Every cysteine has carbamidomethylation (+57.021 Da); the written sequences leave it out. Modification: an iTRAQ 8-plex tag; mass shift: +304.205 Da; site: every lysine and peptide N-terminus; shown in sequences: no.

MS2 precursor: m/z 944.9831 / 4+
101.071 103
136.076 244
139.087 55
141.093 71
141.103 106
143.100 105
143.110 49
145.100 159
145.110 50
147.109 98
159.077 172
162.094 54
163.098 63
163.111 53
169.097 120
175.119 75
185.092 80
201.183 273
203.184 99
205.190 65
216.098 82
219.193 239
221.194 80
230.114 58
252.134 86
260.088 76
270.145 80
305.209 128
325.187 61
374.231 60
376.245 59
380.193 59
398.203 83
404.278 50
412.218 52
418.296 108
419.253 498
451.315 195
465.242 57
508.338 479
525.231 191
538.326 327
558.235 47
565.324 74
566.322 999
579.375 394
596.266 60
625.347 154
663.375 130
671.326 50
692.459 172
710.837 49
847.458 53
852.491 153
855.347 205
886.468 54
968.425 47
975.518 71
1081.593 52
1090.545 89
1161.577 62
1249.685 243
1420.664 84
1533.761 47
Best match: NFPPSQDASGDLYTTSSQLTLPATQCLAGK
Est. probability: 99%
PTMs: only the fixed ones
Molecular formula: C150[13C]14H262N42[15N]2O55S
Calculated mass: 3775.9188 Da
Precursor error: -4.1 ppm
Explained intensity: 69%
Bonds covered: 15 of 29
Protein match: Immunoglobulin heavy constant alpha 1 (IGHA1, P01876)
Residues: 52-81
Organism: Homo sapiens
Measured neutral mass: 3775.903 Da
Fragment annotation: y1 451.32, y2 508.34, y3 579.38, y4 692.46, y5 852.49, y7 1081.59, y9 1249.69, y9++ 625.35, b1 419.25, b2 566.32, b3 663.38, b5 847.46, b6 975.52, b7 1090.55, b8 1161.58, b11 1420.66, a2 538.33, int PA-CO 141.10, int AS 159.08, int PA 169.10, int PS 185.09, int SQ 216.10, int TQ 230.11, int PAT-H2O 252.13, int SGD 260.09, int PAT 270.15, int PATQ 398.20, int PPSQD 525.23, int PATQC 558.24, int PPSQDA 596.27, immonium Q 101.07, immonium Y 136.08, cleaved tag 305.21

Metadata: Organism(s): Homo sapiens. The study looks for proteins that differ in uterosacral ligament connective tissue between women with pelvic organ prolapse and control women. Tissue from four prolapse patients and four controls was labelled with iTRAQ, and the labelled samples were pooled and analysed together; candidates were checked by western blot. Experimental condition: material: uterosacral ligament connective tissue. Enzyme used for proteolysis: trypsin. MS/MS acquired on Q Exactive.